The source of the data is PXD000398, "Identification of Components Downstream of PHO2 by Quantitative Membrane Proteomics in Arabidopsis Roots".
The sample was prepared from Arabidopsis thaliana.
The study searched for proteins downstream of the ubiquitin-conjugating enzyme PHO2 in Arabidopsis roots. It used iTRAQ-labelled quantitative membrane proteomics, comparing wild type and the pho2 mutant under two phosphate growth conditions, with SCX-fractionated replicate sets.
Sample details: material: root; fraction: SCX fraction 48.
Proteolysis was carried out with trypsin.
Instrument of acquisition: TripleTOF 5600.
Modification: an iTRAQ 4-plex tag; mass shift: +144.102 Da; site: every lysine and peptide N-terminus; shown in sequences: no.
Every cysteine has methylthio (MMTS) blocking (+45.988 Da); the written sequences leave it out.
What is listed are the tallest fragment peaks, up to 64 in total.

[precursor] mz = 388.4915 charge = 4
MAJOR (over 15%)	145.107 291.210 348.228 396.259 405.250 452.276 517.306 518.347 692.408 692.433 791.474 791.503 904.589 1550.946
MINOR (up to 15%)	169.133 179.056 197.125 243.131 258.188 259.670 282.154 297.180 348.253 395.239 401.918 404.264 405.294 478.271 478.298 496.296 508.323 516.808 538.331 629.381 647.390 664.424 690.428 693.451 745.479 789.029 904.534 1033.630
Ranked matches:
  HLTPVVLELGGK (near certain, 99%)
PTMs: only the fixed ones | Molecular formula: C66[13C]6H123N17[15N]2O18 | Intensity explained: 44% | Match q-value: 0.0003 | Neutral mass: 1549.937 Da | Order not fixed by the main ion series: H1-T3, L9-G11
Annotation:
259.67	y4++
291.21	y1
297.18	b4++
396.26	b6++
478.30	b3-H2O
496.30	b3
517.31	b8++
518.35	y4
538.33	int(PVVLE)
629.38	y5-H2O
647.39	y5
692.43	b5
791.50	b6
904.59	b7
1033.63	b8